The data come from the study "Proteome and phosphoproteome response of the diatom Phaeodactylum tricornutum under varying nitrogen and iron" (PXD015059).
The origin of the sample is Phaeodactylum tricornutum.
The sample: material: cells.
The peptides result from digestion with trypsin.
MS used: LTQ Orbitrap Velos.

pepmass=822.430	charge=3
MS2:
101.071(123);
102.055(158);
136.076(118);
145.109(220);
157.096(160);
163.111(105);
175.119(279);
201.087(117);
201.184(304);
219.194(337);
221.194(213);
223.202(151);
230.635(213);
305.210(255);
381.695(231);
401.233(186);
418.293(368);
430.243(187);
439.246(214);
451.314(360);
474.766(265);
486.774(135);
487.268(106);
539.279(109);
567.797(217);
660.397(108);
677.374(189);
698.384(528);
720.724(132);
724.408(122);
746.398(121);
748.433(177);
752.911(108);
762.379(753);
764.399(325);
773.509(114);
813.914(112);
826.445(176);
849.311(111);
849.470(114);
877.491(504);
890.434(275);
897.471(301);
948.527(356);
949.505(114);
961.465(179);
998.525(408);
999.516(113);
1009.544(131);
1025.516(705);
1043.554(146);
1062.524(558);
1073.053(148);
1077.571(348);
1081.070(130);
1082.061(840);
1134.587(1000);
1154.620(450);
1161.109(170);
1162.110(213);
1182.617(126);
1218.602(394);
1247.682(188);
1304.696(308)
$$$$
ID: [+304.2054]-SLGDSLAEGIGVTAQPEM[+15.9949]LTR
How sure: very high, 98%
Modified residues: an iTRAQ 8-plex tag on the N-terminus and oxidation on M18
Formula: C97[13C]7H177N28[15N]O37S
Bond coverage: 13 of 20
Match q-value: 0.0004
Protein: PPM-type phosphatase domain-containing protein (PHATRDRAFT_12577, B7G0G2)
Protein positions: 210-230
Precursor neutral mass: 2464.268 Da
Fragment matches: 101.07: Q immonium | 102.06: E immonium | 175.12: y1 | 305.21: intact tag | 381.70: y6²⁺ | 677.37: b4 | 698.38: y6-CH4SO | 746.40: b5-H2O | 762.38: y6 | 764.40: b5 | 826.45: y7-CH4SO | 877.49: b6 | 890.43: y7 | 897.47: y8-CH4SO | 948.53: b7 | 961.47: y8 | 998.53: y9-CH4SO | 1062.52: y9 | 1077.57: b8 | 1134.59: b9 | 1154.62: y11-CH4SO | 1218.60: y11 | 1247.68: b10 | 1304.70: b11